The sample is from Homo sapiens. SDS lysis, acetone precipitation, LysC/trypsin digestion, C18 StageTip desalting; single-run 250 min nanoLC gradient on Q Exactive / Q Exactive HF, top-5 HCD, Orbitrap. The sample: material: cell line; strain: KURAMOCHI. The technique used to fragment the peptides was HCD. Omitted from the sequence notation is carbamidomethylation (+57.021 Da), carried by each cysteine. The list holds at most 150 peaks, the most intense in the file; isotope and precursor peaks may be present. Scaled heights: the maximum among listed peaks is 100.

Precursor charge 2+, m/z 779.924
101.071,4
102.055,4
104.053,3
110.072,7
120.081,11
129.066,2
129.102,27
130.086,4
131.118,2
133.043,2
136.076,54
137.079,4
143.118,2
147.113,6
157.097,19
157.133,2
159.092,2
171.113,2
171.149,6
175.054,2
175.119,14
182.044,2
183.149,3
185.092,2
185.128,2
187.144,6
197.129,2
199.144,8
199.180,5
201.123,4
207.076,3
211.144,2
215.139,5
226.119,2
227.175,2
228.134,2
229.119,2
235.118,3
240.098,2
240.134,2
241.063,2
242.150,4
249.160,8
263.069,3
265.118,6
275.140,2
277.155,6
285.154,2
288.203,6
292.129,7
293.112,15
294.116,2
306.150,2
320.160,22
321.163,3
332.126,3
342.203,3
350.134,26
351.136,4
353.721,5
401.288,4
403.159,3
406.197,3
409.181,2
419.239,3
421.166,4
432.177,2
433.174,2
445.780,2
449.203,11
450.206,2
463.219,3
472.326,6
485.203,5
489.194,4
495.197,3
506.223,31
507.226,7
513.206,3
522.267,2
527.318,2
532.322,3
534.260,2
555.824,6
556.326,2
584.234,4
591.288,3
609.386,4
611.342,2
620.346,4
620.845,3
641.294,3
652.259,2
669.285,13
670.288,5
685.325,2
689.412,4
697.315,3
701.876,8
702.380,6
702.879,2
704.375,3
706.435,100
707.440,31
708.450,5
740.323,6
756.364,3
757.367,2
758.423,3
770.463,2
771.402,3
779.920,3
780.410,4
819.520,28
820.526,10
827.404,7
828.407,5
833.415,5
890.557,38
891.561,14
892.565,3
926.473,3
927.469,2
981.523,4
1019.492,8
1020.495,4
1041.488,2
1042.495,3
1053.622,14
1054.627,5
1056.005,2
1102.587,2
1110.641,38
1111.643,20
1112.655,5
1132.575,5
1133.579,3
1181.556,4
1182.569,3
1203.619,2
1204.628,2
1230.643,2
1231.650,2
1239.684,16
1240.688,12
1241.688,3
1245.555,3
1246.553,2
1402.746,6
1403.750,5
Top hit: (carb)-IYEGYALPHAILR 99%
Monoisotopic mass: 1557.8304 Da
Cleavages seen: 12 of 12
Measured neutral mass: 1557.833 Da
Fragment ions: 102.055 [imm. E], 110.072 [imm. H], 129.102 [a1], 136.076 [imm. Y], 137.079 [imm. Y M+1], 157.097 [b1], 157.133 [AL-28 internal], 175.119 [y1], 183.149 [LP-28 internal], 185.128 [AL internal], 199.180 [IL-28 internal], 211.144 [LP internal], 227.175 [IL internal], 235.118 [PH internal], 265.118 [YE-28 internal], 288.203 [y2], 292.129 [GYA internal], 293.112 [YE internal], 294.116 [YE internal M+1], 320.160 [b2], 321.163 [b2 M+1], 332.126 [YEG-18 internal], 350.134 [YEG internal], 351.136 [YEG internal M+1], 353.721 [y6^2+], 401.288 [y3], 419.239 [ALPH internal], 445.780 [y8^2+], 449.203 [b3], 450.206 [b3 M+1], 472.326 [y4], 506.223 [b4], 507.226 [b4 M+1], 527.318 [y9^2+], 532.322 [PHAIL internal], 555.824 [y10^2+], 556.326 [y10^2+ M+1], 609.386 [y5], 611.342 [y11-18^2+], 620.346 [y11^2+], 620.845 [y11^2+ M+1], 641.294 [a5], 669.285 [b5], 670.288 [b5 M+1], 689.412 [y6-17], 701.876 [y12^2+], 702.380 [y12^2+ M+1], 702.879 [y12^2+ M+2], 706.435 [y6], 707.440 [y6 M+1], 740.323 [b6], 771.402 [prec-17^2+], 779.920 [prec^2+], 819.520 [y7], 820.526 [y7 M+1], 890.557 [y8], 891.561 [y8 M+1], 892.565 [y8 M+2], 1053.622 [y9], 1054.627 [y9 M+1], 1110.641 [y10], 1111.643 [y10 M+1], 1112.655 [y10 M+2], 1239.684 [y11], 1240.688 [y11 M+1], 1241.688 [y11 M+2], 1402.746 [y12], 1403.750 [y12 M+1]